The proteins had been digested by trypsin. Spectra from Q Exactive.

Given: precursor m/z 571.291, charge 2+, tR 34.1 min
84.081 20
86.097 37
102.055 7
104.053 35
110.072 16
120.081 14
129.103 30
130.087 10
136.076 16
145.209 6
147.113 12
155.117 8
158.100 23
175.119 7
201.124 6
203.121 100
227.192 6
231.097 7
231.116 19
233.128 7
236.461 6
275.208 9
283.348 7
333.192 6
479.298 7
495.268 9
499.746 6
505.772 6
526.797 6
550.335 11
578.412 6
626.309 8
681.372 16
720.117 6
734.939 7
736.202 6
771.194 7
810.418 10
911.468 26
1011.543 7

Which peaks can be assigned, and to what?
147.113 is y1+ +K, 275.208 is y2+ +K, 479.298 is y4+ +GF, 550.335 is y5+ +A, 681.372 is y6+ +M, 810.418 is y7+ +E, 911.468 is y8+ +T, 505.772 is y9++ +V, 231.116 is b2+ +MV, 129.103 is y1-H2O+, 130.087 is y1-NH3+, 203.121 is a2+, 201.124 is internal-VT, 231.097 is internal-TE, 333.192 is internal-GFK, 84.081 is imm K-NH3, 102.055 is imm E, 104.053 is imm M, 120.081 is imm F

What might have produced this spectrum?
  MVTEMAGFKK (confident, 99%)

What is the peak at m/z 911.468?
The annotation at m/z 911.468 is y8+, which stands for the last 8 residues (TEMAGFKK), charge 1+.